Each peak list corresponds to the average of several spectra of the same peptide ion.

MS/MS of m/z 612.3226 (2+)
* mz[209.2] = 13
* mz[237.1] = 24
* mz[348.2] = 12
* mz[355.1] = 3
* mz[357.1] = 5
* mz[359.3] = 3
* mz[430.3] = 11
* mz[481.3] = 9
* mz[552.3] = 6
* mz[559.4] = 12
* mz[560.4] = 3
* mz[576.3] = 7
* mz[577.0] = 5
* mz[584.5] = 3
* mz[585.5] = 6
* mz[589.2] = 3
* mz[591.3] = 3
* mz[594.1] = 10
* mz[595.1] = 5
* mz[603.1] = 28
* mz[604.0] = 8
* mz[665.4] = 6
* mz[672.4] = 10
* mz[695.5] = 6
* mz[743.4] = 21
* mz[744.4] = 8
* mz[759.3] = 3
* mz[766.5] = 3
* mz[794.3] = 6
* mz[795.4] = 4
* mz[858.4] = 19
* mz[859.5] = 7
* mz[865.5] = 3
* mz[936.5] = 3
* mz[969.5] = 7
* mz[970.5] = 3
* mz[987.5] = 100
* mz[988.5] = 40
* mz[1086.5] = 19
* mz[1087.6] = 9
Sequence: HVEDAIEAALR, secure, 99%
Modifications: none
Elemental formula: C52H86N16O18
Taxon: Schizosaccharomyces pombe
Interpreted peaks: {"y9": 987.5, "y9 M+1": 988.5, "precursor-18^2": 603.1, "b2": 237.1, "y7": 743.4, "y10": 1086.5, "y8": 858.4, "a2": 209.2, "b3-18": 348.2, "y5": 559.4, "y4": 430.3, "y6": 672.4, "y10 M+1": 1087.6, "b4": 481.3, "y7 M+1": 744.4, "y9-18": 969.5, "y8 M+1": 859.5, "b5": 552.3, "b7": 794.3, "b6": 665.4, "b7 M+1": 795.4, "b9": 936.5, "b8": 865.5, "y3": 359.3, "y5 M+1": 560.4}

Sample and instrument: Species: Schizosaccharomyces pombe. Peptides were fragmented with CID. Fragment tolerance: 0.5 m/z.